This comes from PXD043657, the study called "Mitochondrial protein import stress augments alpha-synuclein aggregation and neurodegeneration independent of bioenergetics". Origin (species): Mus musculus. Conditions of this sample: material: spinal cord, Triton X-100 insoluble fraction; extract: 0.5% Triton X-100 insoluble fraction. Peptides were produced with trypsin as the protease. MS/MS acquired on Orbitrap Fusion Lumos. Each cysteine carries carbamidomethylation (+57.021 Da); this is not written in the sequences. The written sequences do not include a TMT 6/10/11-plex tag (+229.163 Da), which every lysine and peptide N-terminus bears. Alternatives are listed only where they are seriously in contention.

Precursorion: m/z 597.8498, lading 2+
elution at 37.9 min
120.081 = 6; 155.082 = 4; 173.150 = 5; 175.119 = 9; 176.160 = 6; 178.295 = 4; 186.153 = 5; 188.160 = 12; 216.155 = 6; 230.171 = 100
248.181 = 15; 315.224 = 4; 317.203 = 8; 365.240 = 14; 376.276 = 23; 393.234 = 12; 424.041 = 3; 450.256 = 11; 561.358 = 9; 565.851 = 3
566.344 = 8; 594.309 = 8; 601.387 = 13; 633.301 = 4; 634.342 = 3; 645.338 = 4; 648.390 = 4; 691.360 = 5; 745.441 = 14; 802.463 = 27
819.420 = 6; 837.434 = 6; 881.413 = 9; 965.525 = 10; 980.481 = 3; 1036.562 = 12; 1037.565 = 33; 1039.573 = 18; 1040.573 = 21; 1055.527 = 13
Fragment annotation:
376.276,y1
561.358,y3
648.390,y4
745.441,y5
802.463,y6
393.234,b1
450.256,b2
634.342,b4
691.360,b5
819.420,b6
365.240,a1
230.171,whole tag
Peptide: YGPSGQK 99%
Modified residues: only the fixed ones; Chemical formula: C48[13C]8H89N11[15N]2O15; Error: +3.4 ppm; Bond coverage: 6 of 6; Protein match: CD166 antigen (Alcam, Q61490); Residues: 225-231; Protein's organism: Mus musculus; Peptide ends: one end was not made by the enzyme; Residues whose order the peaks leave open: none